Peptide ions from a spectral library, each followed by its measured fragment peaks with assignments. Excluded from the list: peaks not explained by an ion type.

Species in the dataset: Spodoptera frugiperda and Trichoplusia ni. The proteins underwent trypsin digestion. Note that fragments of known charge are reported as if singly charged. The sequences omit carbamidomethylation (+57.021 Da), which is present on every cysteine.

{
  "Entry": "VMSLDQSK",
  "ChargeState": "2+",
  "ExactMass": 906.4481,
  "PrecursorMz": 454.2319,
  "peaks": [
  {"mz": 129.1023, "intensity": 8.0, "ann": "y1-H2O"},
  {"mz": 130.0861, "intensity": 3.1, "ann": "y1-NH3"},
  {"mz": 147.1125, "intensity": 7.4, "ann": "y1"},
  {"mz": 173.1288, "intensity": 7.1, "ann": "internal-SL-CO"},
  {"mz": 201.1237, "intensity": 3.7, "ann": "internal-SL"},
  {"mz": 203.1218, "intensity": 56.6, "ann": "a2"},
  {"mz": 231.1167, "intensity": 6.4, "ann": "b2"},
  {"mz": 234.1453, "intensity": 5.8, "ann": "y2"},
  {"mz": 331.1252, "intensity": 4.2, "ann": "internal-DQS"},
  {"mz": 345.1749, "intensity": 17.3, "ann": "y3-NH3"},
  {"mz": 362.2042, "intensity": 4.4, "ann": "y3"},
  {"mz": 477.2320, "intensity": 18.7, "ann": "y4"},
  {"mz": 677.3470, "intensity": 100.0, "ann": "y6"},
  {"mz": 790.3771, "intensity": 7.1, "ann": "y7-H2O"},
  {"mz": 808.3884, "intensity": 26.3, "ann": "y7"}
]
}
Probability correct: 0.99

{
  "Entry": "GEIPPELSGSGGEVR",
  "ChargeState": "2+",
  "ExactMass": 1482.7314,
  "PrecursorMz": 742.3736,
  "peaks": [
  {"mz": 159.0764, "intensity": 1.1, "ann": "a2"},
  {"mz": 175.1187, "intensity": 1.4, "ann": "y1"},
  {"mz": 187.0707, "intensity": 2.7, "ann": "b2"},
  {"mz": 227.1018, "intensity": 1.5, "ann": "internal-PE"},
  {"mz": 272.1612, "intensity": 1.4, "ann": "a3"},
  {"mz": 274.1873, "intensity": 3.9, "ann": "y2"},
  {"mz": 324.1548, "intensity": 1.3, "ann": "internal-PPE"},
  {"mz": 661.3284, "intensity": 3.4, "ann": "y7"},
  {"mz": 748.3618, "intensity": 8.0, "ann": "y8"},
  {"mz": 861.4407, "intensity": 5.9, "ann": "y9"},
  {"mz": 990.4866, "intensity": 4.1, "ann": "y10"},
  {"mz": 1087.5376, "intensity": 32.3, "ann": "y11"},
  {"mz": 1184.5911, "intensity": 100.0, "ann": "y12"}
]
}
Probability correct: 0.99

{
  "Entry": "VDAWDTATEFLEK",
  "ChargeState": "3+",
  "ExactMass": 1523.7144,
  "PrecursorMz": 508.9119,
  "peaks": [
  {"mz": 120.0810, "intensity": 100.0, "ann": "imm(F)"},
  {"mz": 129.1022, "intensity": 9.8, "ann": "y1-H2O"},
  {"mz": 159.0915, "intensity": 57.7, "ann": "imm(W)"},
  {"mz": 187.1078, "intensity": 20.3, "ann": "a2"},
  {"mz": 215.1030, "intensity": 23.3, "ann": "b2"},
  {"mz": 258.1476, "intensity": 18.9, "ann": "a3"},
  {"mz": 373.1503, "intensity": 18.8, "ann": "internal-DAW"},
  {"mz": 389.2379, "intensity": 23.0, "ann": "y3"},
  {"mz": 472.2180, "intensity": 15.9, "ann": "b4"},
  {"mz": 536.3101, "intensity": 59.8, "ann": "y4"},
  {"mz": 665.3503, "intensity": 22.4, "ann": "y5"},
  {"mz": 766.4003, "intensity": 84.5, "ann": "y6"},
  {"mz": 837.4376, "intensity": 20.3, "ann": "y7"},
  {"mz": 920.4843, "intensity": 20.2, "ann": "y8-H2O"}
]
}
Probability correct: 0.99

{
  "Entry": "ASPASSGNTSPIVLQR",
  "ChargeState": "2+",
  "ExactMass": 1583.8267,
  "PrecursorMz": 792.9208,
  "peaks": [
  {"mz": 131.0816, "intensity": 2.2, "ann": "a2"},
  {"mz": 141.1024, "intensity": 15.5, "ann": "internal-PA-CO"},
  {"mz": 159.0762, "intensity": 2.4, "ann": "b2"},
  {"mz": 169.0971, "intensity": 20.2, "ann": "internal-PA"},
  {"mz": 175.1191, "intensity": 4.2, "ann": "y1"},
  {"mz": 238.1184, "intensity": 15.7, "ann": "b3-H2O"},
  {"mz": 256.1296, "intensity": 32.1, "ann": "b3"},
  {"mz": 303.1779, "intensity": 9.0, "ann": "y2"},
  {"mz": 327.1694, "intensity": 3.7, "ann": "b4"},
  {"mz": 343.1635, "intensity": 3.5, "ann": "internal-SPAS"},
  {"mz": 414.1991, "intensity": 4.4, "ann": "b5"},
  {"mz": 416.2619, "intensity": 24.6, "ann": "y3"},
  {"mz": 515.3314, "intensity": 11.4, "ann": "y4"},
  {"mz": 704.8838, "intensity": 12.0, "ann": "y14-H2O++"},
  {"mz": 705.3770, "intensity": 17.7, "ann": "y14-NH3++"},
  {"mz": 725.4694, "intensity": 63.2, "ann": "y6"},
  {"mz": 812.4992, "intensity": 46.4, "ann": "y7"},
  {"mz": 913.5498, "intensity": 45.2, "ann": "y8"},
  {"mz": 1010.5719, "intensity": 3.4, "ann": "y9-NH3"},
  {"mz": 1027.5991, "intensity": 25.4, "ann": "y9"},
  {"mz": 1084.6125, "intensity": 66.6, "ann": "y10"},
  {"mz": 1154.6182, "intensity": 4.6, "ann": "y11-NH3"},
  {"mz": 1171.6420, "intensity": 68.6, "ann": "y11"},
  {"mz": 1240.6660, "intensity": 4.8, "ann": "y12-H2O"},
  {"mz": 1241.6464, "intensity": 9.2, "ann": "y12-NH3"},
  {"mz": 1258.6743, "intensity": 100.0, "ann": "y12"},
  {"mz": 1329.7108, "intensity": 33.0, "ann": "y13"},
  {"mz": 1426.7708, "intensity": 67.9, "ann": "y14"}
]
}
Probability correct: 0.99